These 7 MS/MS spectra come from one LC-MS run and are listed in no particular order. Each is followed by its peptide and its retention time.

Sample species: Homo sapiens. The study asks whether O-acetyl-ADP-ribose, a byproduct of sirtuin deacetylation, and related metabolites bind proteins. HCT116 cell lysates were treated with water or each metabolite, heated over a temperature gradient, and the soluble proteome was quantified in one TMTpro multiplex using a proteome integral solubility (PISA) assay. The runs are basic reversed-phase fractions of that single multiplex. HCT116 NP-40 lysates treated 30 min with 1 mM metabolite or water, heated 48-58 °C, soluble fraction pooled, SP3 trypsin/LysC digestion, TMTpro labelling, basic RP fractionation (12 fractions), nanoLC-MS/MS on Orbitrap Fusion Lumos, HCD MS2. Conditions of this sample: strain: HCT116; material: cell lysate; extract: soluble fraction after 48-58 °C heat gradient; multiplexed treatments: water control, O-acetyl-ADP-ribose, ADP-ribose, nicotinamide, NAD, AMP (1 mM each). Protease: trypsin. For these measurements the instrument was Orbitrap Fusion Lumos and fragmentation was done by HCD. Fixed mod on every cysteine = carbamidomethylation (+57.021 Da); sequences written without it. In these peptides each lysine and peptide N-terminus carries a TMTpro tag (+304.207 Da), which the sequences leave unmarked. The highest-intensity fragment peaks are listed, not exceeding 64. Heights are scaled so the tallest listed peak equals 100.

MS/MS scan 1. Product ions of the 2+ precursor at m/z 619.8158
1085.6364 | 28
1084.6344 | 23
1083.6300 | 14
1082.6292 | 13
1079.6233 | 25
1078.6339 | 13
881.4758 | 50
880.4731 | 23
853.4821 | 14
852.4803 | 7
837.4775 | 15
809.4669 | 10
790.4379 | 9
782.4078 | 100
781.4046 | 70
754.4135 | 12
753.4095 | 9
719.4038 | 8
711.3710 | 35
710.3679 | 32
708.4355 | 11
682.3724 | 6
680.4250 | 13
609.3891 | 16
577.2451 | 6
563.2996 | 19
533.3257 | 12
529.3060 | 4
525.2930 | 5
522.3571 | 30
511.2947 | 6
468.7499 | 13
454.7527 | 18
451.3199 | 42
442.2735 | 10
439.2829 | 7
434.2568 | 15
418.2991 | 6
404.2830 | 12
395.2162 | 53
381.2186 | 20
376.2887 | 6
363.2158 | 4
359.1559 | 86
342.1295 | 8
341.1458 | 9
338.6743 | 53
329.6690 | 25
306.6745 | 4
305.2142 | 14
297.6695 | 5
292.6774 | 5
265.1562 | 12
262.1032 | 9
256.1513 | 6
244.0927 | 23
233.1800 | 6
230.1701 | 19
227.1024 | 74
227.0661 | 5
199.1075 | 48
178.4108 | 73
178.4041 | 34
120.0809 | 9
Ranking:
  EEFAVPEN, 99%
Assigned peaks: 120.0809 (Imm-F), 244.0927 (y2-H2O), 262.1032 (y2), 305.2142 (cleaved tag), 341.1458 (y3-H2O), 342.1295 (y3-NH3), 359.1559 (y3), 434.2568 (b1), 563.2996 (b2), 682.3724 (a3), 710.3679 (b3), 753.4095 (a4), 781.4046 (b4), 852.4803 (a5), 880.4731 (b5)
Recorded at 27.1 min

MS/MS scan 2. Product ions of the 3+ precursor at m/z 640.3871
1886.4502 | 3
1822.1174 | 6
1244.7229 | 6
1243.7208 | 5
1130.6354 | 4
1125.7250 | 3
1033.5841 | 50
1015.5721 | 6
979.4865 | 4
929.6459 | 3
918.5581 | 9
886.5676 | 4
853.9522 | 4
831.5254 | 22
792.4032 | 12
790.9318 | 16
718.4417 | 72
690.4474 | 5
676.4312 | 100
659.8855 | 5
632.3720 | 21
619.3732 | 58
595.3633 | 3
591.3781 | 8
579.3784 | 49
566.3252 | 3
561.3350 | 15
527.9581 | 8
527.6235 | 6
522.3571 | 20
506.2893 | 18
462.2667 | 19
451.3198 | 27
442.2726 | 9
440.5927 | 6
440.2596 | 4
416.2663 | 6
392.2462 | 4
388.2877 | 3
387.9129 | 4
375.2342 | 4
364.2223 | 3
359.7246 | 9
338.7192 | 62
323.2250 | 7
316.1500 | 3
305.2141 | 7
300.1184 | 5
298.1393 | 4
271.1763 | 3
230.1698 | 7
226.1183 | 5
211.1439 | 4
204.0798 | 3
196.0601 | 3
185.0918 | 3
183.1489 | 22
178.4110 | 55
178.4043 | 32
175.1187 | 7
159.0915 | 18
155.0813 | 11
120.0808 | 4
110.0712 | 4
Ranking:
  SNLVISDPIPGAK, 99%
Assigned peaks: 155.0813 (internal PG), 183.1489 (internal PI-CO), 211.1439 (internal PI), 226.1183 (internal PGA), 298.1393 (internal ISD-H2O), 300.1184 (internal SDP), 305.2141 (cleaved tag), 316.1500 (internal ISD), 338.7192 (y4++), 392.2462 (b1), 451.3198 (y1), 506.2893 (b2), 522.3571 (y2), 579.3784 (y3), 591.3781 (a3), 619.3732 (b3), 676.4312 (y4), 690.4474 (a4), 718.4417 (b4), 831.5254 (b5), 886.5676 (y6), 918.5581 (b6), 1015.5721 (b7-H2O), 1033.5841 (b7), 1130.6354 (b8), 1243.7208 (b9), 1244.7229 (b9 iso1)
Recorded at 60.9 min

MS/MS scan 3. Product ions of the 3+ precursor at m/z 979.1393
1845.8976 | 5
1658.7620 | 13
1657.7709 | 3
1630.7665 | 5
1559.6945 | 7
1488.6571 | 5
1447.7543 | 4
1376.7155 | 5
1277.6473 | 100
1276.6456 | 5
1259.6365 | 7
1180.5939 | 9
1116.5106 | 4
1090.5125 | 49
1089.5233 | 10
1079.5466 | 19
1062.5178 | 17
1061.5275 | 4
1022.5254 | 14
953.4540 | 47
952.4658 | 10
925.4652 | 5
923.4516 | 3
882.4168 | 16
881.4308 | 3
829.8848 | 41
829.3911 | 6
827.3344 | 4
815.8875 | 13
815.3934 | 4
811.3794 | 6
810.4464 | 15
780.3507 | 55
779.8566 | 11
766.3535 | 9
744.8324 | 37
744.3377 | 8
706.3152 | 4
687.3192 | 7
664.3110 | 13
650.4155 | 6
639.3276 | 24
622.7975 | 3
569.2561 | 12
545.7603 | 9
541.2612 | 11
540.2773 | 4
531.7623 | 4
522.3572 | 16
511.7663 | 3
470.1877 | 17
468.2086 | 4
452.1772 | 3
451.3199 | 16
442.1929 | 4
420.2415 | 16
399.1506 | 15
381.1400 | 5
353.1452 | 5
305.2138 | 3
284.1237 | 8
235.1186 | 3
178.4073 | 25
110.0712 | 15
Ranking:
  N(deam)EDFAAHPGEDAVPTGPDCQAK, 99%
Assigned peaks: 110.0712 (Imm-H), 235.1186 (internal HP), 284.1237 (internal PGE), 305.2138 (cleaved tag), 399.1506 (internal PGED), 420.2415 (b1), 451.3199 (y1), 468.2086 (internal PTGPD), 470.1877 (internal PGEDA), 511.7663 (y6++), 522.3572 (y2), 531.7623 (y7-NH3++), 540.2773 (y7++), 545.7603 (b7++), 569.2561 (internal PGEDAV), 622.7975 (b9++), 639.3276 (y9++), 650.4155 (y3), 664.3110 (b3), 687.3192 (b10++), 744.8324 (b11++), 780.3507 (b12++), 810.4464 (y4), 811.3794 (b4), 829.8848 (b13++), 882.4168 (b5), 923.4516 (y15++), 925.4652 (y5), 953.4540 (b6), 1022.5254 (y6), 1061.5275 (y7-H2O), 1062.5178 (y7-NH3), 1079.5466 (y7), 1090.5125 (b7), 1180.5939 (y8), 1259.6365 (y9-H2O), 1277.6473 (y9), 1376.7155 (y10), 1447.7543 (y11), 1488.6571 (b11), 1559.6945 (b12), 1630.7665 (a13), 1658.7620 (b13), 1845.8976 (y15)
Recorded at 22.6 min

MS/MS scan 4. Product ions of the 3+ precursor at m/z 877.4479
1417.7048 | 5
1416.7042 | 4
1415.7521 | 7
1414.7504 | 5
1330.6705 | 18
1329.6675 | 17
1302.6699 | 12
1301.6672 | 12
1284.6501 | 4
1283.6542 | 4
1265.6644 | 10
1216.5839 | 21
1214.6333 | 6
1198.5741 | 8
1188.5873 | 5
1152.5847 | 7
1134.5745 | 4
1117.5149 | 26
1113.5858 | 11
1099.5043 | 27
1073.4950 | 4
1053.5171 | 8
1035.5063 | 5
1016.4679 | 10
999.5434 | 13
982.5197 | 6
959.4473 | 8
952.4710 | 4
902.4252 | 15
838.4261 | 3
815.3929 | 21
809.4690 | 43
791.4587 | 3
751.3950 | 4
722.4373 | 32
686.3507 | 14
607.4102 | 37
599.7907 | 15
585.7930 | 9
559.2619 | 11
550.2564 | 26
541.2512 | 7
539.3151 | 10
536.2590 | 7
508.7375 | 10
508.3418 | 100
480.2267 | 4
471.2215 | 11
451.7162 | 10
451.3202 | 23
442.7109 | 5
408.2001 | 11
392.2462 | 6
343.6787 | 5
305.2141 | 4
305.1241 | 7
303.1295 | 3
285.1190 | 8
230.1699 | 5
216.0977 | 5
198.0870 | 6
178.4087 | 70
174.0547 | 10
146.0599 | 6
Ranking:
  SFM(ox)ESGGTVLSTNW(kyn)SDVGK, 90%
Assigned peaks: 198.0870 (internal TN-H2O), 216.0977 (internal TN), 285.1190 (internal STN-H2O), 303.1295 (internal STN), 305.1241 (internal NW(kyn)), 305.2141 (cleaved tag), 392.2462 (b1), 451.3202 (y1), 508.3418 (y2), 539.3151 (b2), 607.4102 (y3), 686.3507 (b3), 722.4373 (y4), 751.3950 (b4-CH4SO), 791.4587 (y5-H2O), 809.4690 (y5), 815.3929 (b4), 838.4261 (b5-CH4SO), 902.4252 (b5), 952.4710 (b7-CH4SO), 959.4473 (b6), 982.5197 (y6-NH3), 999.5434 (y6), 1016.4679 (b7), 1053.5171 (b8-CH4SO), 1099.5043 (b8-H2O), 1113.5858 (y7), 1117.5149 (b8), 1152.5847 (b9-CH4SO), 1188.5873 (a9), 1198.5741 (b9-H2O), 1214.6333 (y8), 1216.5839 (b9), 1265.6644 (b10-CH4SO), 1283.6542 (y9-H2O), 1284.6501 (y9-NH3), 1301.6672 (y9), 1302.6699 (y9 iso1), 1329.6675 (b10), 1330.6705 (b10 iso1), 1414.7504 (y10), 1415.7521 (y10 iso1), 1416.7042 (b11), 1417.7048 (b11 iso1)
Recorded at 58.3 min

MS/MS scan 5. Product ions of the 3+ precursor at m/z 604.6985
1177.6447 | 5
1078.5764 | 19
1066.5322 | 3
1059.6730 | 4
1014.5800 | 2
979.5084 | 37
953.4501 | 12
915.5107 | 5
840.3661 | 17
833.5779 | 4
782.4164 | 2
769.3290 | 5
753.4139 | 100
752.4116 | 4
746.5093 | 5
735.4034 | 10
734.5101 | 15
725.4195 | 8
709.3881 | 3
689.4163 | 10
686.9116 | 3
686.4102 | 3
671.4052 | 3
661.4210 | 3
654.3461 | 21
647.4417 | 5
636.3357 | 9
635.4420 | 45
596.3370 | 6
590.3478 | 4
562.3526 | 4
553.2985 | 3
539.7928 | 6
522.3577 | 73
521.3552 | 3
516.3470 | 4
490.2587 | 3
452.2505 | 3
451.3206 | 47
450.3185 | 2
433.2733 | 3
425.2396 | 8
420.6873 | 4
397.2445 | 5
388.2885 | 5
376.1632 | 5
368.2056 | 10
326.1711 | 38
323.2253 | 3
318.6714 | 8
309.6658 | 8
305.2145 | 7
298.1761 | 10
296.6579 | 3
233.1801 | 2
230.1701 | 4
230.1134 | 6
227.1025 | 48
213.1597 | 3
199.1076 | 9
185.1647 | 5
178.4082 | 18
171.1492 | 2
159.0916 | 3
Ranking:
  M(ox)TTVPEVVLAK, 99%
Assigned peaks: 185.1647 (internal VL-CO), 199.1076 (internal PE-CO), 213.1597 (internal VL), 227.1025 (internal PE), 298.1761 (internal TVP), 305.2145 (cleaved tag), 326.1711 (internal VPE), 425.2396 (internal VPEV), 451.3206 (y1), 452.2505 (b1), 522.3577 (y2), 553.2985 (b2), 590.3478 (b3-CH4SO), 635.4420 (y3), 636.3357 (b3-H2O), 654.3461 (b3), 689.4163 (b4-CH4SO), 725.4195 (a4), 734.5101 (y4), 735.4034 (b4-H2O), 753.4139 (b4), 833.5779 (y5), 915.5107 (b6-CH4SO), 979.5084 (b6), 1014.5800 (b7-CH4SO), 1059.6730 (y7), 1078.5764 (b7), 1177.6447 (b8)
Recorded at 53.7 min

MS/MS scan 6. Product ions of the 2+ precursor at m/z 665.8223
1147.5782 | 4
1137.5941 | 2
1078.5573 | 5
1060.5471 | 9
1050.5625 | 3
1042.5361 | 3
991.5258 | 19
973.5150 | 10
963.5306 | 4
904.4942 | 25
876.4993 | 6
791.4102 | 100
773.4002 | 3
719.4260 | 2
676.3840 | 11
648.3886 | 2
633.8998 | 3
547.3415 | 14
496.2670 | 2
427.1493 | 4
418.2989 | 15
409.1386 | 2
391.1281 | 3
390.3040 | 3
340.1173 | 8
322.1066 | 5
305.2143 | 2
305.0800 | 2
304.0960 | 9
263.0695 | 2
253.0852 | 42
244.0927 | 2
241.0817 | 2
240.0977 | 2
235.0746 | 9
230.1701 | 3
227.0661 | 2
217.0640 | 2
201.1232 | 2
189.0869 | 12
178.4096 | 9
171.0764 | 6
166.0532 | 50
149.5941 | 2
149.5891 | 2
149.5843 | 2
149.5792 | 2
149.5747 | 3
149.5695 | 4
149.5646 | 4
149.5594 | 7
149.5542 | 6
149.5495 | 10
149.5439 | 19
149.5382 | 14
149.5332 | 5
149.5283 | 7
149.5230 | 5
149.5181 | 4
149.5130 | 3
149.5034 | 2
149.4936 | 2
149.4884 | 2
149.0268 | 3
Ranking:
  LEEDISSSM(ox), 99%
Assigned peaks: 166.0532 (y1), 189.0869 (y2-CH4SO), 201.1232 (internal IS), 235.0746 (y2-H2O), 253.0852 (y2), 305.2143 (cleaved tag), 322.1066 (y3-H2O), 340.1173 (y3), 390.3040 (a1), 409.1386 (y4-H2O), 418.2989 (b1), 427.1493 (y4), 547.3415 (b2), 648.3886 (a3), 676.3840 (b3), 773.4002 (b4-H2O), 791.4102 (b4), 876.4993 (a5), 904.4942 (b5), 963.5306 (a6), 973.5150 (b6-H2O), 991.5258 (b6), 1050.5625 (a7), 1060.5471 (b7-H2O), 1078.5573 (b7), 1147.5782 (b8-H2O)
Recorded at 22.4 min

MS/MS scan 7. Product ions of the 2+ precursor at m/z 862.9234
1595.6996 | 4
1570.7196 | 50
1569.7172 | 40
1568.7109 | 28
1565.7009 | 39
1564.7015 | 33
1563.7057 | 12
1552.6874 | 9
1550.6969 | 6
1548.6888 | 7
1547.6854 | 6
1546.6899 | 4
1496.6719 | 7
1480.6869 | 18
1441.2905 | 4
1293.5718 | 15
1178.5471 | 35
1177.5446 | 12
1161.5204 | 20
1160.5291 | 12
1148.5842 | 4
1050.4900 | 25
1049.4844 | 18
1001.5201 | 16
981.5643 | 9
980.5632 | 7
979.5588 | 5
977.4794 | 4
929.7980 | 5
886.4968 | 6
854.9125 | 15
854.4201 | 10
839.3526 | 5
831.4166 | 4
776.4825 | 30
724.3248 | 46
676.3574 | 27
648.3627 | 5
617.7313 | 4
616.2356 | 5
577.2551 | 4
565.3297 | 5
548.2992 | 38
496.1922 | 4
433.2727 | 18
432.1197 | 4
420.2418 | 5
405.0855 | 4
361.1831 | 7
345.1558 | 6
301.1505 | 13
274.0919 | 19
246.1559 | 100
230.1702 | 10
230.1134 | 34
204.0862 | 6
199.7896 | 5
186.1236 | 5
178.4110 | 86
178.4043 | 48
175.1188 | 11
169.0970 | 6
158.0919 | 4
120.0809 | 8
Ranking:
  QDQPIDFSEDAR, 99%
Assigned peaks: 120.0809 (Imm-F), 158.0919 (y1-NH3), 175.1188 (y1), 246.1559 (y2), 361.1831 (y3), 433.2727 (b1), 548.2992 (b2), 577.2551 (y5), 648.3627 (a3), 676.3574 (b3), 724.3248 (y6), 839.3526 (y7), 886.4968 (b5), 1001.5201 (b6), 1049.4844 (y9), 1148.5842 (b7), 1160.5291 (y10-NH3), 1177.5446 (y10)
Recorded at 20.8 min